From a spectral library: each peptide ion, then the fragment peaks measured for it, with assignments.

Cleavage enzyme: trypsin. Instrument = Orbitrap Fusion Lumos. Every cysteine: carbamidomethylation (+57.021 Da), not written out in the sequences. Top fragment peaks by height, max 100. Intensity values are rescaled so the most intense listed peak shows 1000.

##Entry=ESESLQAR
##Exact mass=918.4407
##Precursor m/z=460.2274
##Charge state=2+
M/Z & norm. int. & Annotation \\
101.071 & 167 & imm(Q) \\
102.055 & 424 & a1 \\
110.071 & 54 &  \\
126.055 & 142 &  \\
129.066 & 102 &  \\
129.102 & 379 &  \\
130.050 & 85 &  \\
130.086 & 290 &  \\
133.061 & 120 &  \\
136.075 & 34 &  \\
143.118 & 29 &  \\
144.065 & 31 &  \\
147.113 & 466 &  \\
153.066 & 49 &  \\
154.049 & 36 &  \\
158.092 & 57 & y1-17 \\
167.081 & 103 &  \\
171.076 & 332 &  \\
171.112 & 28 &  \\
173.128 & 78 &  \\
175.119 & 283 & y1 \\
181.060 & 166 &  \\
189.087 & 201 & a2 \\
195.076 & 254 &  \\
199.071 & 421 & b2-18 \\
201.123 & 41 &  \\
212.103 & 137 &  \\
212.137 & 40 &  \\
213.087 & 221 &  \\
215.139 & 35 &  \\
217.081 & 158 & b2 \\
221.056 & 30 &  \\
223.070 & 39 &  \\
226.081 & 30 &  \\
227.066 & 50 &  \\
229.132 & 30 & y2-17 \\
230.113 & 78 &  \\
230.149 & 158 &  \\
232.140 & 57 &  \\
234.144 & 36 &  \\
238.082 & 64 &  \\
240.097 & 102 &  \\
241.081 & 289 &  \\
242.147 & 30 &  \\
244.092 & 139 &  \\
246.088 & 31 &  \\
246.156 & 355 & y2 \\
248.160 & 650 &  \\
274.082 & 102 &  \\
292.092 & 293 &  \\
301.112 & 126 &  \\
310.102 & 133 &  \\
328.113 & 107 & b3-18 \\
349.113 & 108 &  \\
355.124 & 171 &  \\
356.107 & 118 &  \\
357.187 & 197 & y3-17 \\
361.244 & 90 &  \\
373.134 & 62 &  \\
374.214 & 705 & y3 \\
379.121 & 62 &  \\
397.134 & 150 &  \\
412.143 & 36 &  \\
415.144 & 100 & b4-18 \\
418.265 & 413 &  \\
432.152 & 36 &  \\
466.153 & 38 &  \\
470.274 & 43 & y4-17 \\
483.182 & 56 &  \\
484.167 & 50 &  \\
487.298 & 443 & y4 \\
506.149 & 45 &  \\
523.177 & 43 &  \\
524.162 & 58 &  \\
528.314 & 44 &  \\
529.298 & 383 &  \\
540.200 & 588 &  \\
546.324 & 121 &  \\
556.319 & 46 & y5-18 \\
557.306 & 63 & y5-17 \\
574.330 & 1000 & y5 \\
582.324 & 29 &  \\
625.297 & 233 &  \\
644.324 & 33 &  \\
644.328 & 74 &  \\
653.290 & 249 &  \\
661.350 & 324 &  \\
685.361 & 224 & y6-18 \\
703.373 & 413 & y6 \\
710.318 & 39 &  \\
736.321 & 35 &  \\
737.330 & 38 &  \\
754.349 & 27 &  \\
755.333 & 29 &  \\
755.426 & 95 &  \\
771.397 & 48 &  \\
772.373 & 77 &  \\
790.400 & 256 & y7 \\
882.419 & 90 &  \\
900.440 & 513 &  \\
Est. probability: 99%

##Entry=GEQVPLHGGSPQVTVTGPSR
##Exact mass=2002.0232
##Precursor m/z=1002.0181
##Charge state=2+
M/Z & norm. int. & Annotation \\
101.071 & 152 & imm(Q) \\
102.604 & 19 &  \\
107.680 & 24 &  \\
109.286 & 18 &  \\
110.071 & 181 & imm(H) \\
121.463 & 24 &  \\
136.075 & 74 &  \\
140.496 & 27 &  \\
147.112 & 34 &  \\
159.074 & 65 & a2 \\
175.117 & 30 & y1 \\
178.214 & 58 &  \\
183.147 & 33 &  \\
186.123 & 91 &  \\
187.070 & 115 & b2 \\
187.107 & 197 &  \\
204.096 & 37 &  \\
214.118 & 197 &  \\
215.103 & 219 &  \\
244.091 & 76 &  \\
258.103 & 32 &  \\
258.145 & 43 & VTG internal \\
261.155 & 53 &  \\
278.111 & 42 &  \\
279.145 & 38 &  \\
297.118 & 58 & b3-18 \\
313.184 & 64 &  \\
314.169 & 143 &  \\
315.094 & 41 &  \\
315.130 & 496 & b3 \\
325.185 & 41 & QVP internal \\
336.164 & 48 &  \\
346.207 & 62 &  \\
348.200 & 49 & PLH internal \\
362.203 & 260 &  \\
399.201 & 46 & y4-17 \\
414.194 & 102 & b4 \\
416.224 & 62 & y4 \\
423.228 & 39 &  \\
428.215 & 167 &  \\
433.237 & 118 &  \\
441.172 & 40 &  \\
482.256 & 86 &  \\
506.229 & 54 &  \\
517.269 & 74 & y5 \\
521.285 & 43 & y10^2 \\
527.278 & 111 &  \\
549.274 & 63 & PLHGGS internal \\
562.283 & 57 &  \\
570.217 & 46 &  \\
573.294 & 39 &  \\
582.335 & 46 &  \\
593.329 & 57 &  \\
604.316 & 42 &  \\
616.331 & 48 & y6 \\
641.252 & 48 &  \\
676.320 & 137 &  \\
681.349 & 61 & y14-18^2 \\
690.238 & 45 &  \\
717.384 & 65 & y7 \\
719.385 & 72 &  \\
741.375 & 54 &  \\
761.388 & 52 & b7 \\
781.328 & 40 &  \\
840.443 & 112 &  \\
844.942 & 56 & y17^2 \\
984.440 & 129 &  \\
993.511 & 43 & precursor-17^2 \\
1033.489 & 51 &  \\
1039.538 & 78 &  \\
1041.561 & 462 & y10 \\
1074.552 & 40 &  \\
1128.592 & 48 & y11 \\
1132.527 & 46 &  \\
1185.631 & 587 & y12 \\
1187.607 & 57 &  \\
1242.645 & 791 & y13 \\
1244.636 & 62 &  \\
1379.696 & 802 & y14 \\
1477.733 & 91 &  \\
1493.780 & 48 &  \\
1589.834 & 1000 & y16 \\
1591.830 & 70 &  \\
1959.099 & 47 &  \\
Est. probability: 99%